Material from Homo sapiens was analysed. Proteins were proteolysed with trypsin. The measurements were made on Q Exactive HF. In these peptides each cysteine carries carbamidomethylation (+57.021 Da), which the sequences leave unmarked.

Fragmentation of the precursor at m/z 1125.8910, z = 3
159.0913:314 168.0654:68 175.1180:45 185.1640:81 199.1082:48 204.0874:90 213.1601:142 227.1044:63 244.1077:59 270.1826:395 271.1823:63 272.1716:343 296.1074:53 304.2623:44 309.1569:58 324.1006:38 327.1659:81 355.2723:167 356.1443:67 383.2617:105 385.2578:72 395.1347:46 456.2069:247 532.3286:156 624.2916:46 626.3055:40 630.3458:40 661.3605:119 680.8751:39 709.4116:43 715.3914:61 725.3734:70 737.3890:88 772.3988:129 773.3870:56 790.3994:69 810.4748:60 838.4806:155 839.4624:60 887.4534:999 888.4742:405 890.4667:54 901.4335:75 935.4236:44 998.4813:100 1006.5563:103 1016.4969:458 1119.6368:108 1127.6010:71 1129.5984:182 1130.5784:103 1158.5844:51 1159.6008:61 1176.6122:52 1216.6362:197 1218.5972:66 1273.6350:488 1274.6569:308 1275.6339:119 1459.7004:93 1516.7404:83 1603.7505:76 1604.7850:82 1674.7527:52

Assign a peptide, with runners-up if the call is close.
VLGLPTQEPALGTTCYASGWGSIEPEEFLRP, probability 99%

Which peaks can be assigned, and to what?
imm W (159.0913) | a2 (185.1640) | int(PT) (199.1082) | b2 (213.1601) | int(EP) (227.1044) | int(GW) (244.1077) | b3 (270.1826) | y2 (272.1716) | int(CY-28) (296.1074) | int(PTQ-18) (309.1569) | int(CY) (324.1006) | int(PTQ) (327.1659) | a4 (355.2723) | int(EPE) (356.1443) | b4 (383.2617) | y3 (385.2578) | int(CYA) (395.1347) | int(PTQE) (456.2069) | y4 (532.3286) | y5 (661.3605) | b7 (709.4116) | y6-18 (772.3988) | y6-17 (773.3870) | y6 (790.3994) | a8 (810.4748) | b8 (838.4806) | y7 (887.4534) | y8-18 (998.4813) | b10 (1006.5563) | y8 (1016.4969) | b11 (1119.6368) | y9 (1129.5984) | y10 (1216.6362) | y11 (1273.6350) | y12 (1459.7004) | y13 (1516.7404) | y14 (1603.7505)

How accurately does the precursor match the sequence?
The theoretical m/z is 1125.8904, which gives an error of +0.6 ppm.

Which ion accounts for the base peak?
Assignment for m/z 887.4534: y7, i.e. the last 7 residues (PEEFLRP), charge 1+.

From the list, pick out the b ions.
b2, b3, b4, b7, b8, b10 and b11.

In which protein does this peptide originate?
Kallikrein-2 (KLK2, P20151), residues 138 to 168.